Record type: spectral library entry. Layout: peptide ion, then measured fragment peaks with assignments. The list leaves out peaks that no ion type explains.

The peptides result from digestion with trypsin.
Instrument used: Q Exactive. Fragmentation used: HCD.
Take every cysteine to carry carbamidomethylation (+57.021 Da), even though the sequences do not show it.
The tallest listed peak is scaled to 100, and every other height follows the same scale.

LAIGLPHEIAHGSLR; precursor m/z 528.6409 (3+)
110.072	19	imm(H)
157.134	54	a2
175.119	13	y1
185.129	47	b2
242.150	19	int(AIG)
258.145	11	int(GSL)
284.197	6	int(IGL)
327.239	8	a4
355.234	10	b4
364.161	11	int(PHE)
432.257	14	y4
510.274	35	y9++
549.795	11	y10-H2O++
558.800	100	y10++
569.315	16	y5
640.353	25	y6
643.853	24	y12++
700.394	15	y13++
700.896	19	y13++ 13C
736.413	11	y7-NH3
753.437	28	y7
882.479	40	y8
1019.538	14	y9
1116.591	26	y10
Confidence: 99%